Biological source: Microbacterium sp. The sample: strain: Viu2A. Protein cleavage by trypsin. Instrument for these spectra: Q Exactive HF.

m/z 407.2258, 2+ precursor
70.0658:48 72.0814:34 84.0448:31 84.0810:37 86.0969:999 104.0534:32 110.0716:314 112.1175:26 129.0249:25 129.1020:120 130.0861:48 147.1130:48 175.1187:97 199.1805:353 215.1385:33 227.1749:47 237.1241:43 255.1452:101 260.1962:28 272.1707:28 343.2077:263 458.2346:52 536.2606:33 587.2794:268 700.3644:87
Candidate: ILEDAPR (prob. 99%)
Mods: none
Elemental formula: C35H60N10O12
Error: -2.7 ppm
Backbone bonds with an ion: 6 of 6
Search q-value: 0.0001
Peak identities:
m/z 86.0969: Imm-L/I
m/z 199.1805: a2+
m/z 587.2794: y5+
m/z 343.2077: y3+
m/z 255.1452: y2-NH3+
m/z 175.1187: y1+
m/z 700.3644: y6+
m/z 458.2346: y4+
m/z 70.0658: Imm-P
m/z 227.1749: b2+
m/z 84.0448: Imm-E-H2O
m/z 272.1707: y2+